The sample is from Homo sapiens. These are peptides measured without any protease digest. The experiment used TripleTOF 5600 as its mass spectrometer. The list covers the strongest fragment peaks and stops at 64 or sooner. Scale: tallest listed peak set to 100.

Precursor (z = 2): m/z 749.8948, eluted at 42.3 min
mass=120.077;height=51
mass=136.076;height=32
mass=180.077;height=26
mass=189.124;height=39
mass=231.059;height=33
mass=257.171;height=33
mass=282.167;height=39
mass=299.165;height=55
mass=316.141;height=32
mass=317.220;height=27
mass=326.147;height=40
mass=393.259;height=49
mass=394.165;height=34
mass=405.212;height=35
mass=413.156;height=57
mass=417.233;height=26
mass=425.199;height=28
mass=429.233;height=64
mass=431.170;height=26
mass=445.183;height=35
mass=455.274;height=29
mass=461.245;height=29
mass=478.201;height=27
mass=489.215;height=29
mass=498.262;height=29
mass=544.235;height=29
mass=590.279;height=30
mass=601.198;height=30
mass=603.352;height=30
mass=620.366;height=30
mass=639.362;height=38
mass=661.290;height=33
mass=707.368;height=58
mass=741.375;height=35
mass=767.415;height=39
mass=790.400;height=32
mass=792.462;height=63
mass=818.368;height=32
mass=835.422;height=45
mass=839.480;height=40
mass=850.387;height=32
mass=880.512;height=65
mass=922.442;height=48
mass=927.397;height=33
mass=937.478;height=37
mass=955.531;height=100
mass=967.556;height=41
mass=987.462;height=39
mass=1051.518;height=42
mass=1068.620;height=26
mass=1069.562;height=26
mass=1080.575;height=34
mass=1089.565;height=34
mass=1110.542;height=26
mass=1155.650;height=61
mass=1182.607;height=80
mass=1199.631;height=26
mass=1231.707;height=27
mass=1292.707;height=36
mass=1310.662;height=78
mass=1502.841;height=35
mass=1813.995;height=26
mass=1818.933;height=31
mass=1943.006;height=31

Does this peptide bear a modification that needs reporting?
The answer is no.

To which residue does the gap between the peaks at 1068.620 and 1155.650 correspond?
Measured gap 87.030 versus residue mass 87.032: a match to serine (S).

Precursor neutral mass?
By the relation M = (m/z − 1.00728) × 2, M is 1497.775 Da.

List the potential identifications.
#1 DDISLYKSFLQLG (0.99)

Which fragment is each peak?
955.531 [y8]; 1182.607 [b10]; 1310.662 [b11]; 429.233 [DISL internal]; 792.462 [y7]; 1155.650 [y10]; 413.156 [b4-H2O]; 922.442 [b8]; 835.422 [b7]; 1051.518 [b9-H2O]; 189.124 [y2]; 741.375 [p-NH3^2]; 231.059 [b2]; 136.076 [imm. Y]; 316.141 [a3]; 431.170 [b4]; 1068.620 [y9]

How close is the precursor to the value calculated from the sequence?
m/z calculated: 749.8930. Resulting error: +2.4 ppm.

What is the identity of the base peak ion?
The peak at m/z 955.531 belongs to y8, i.e. the last 8 residues (YKSFLQLG), charge 1+.

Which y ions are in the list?
y2, y7, y8, y9 and y10.

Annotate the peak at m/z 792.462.
m/z 792.462 corresponds to y7, i.e. the last 7 residues (KSFLQLG), charge 1+.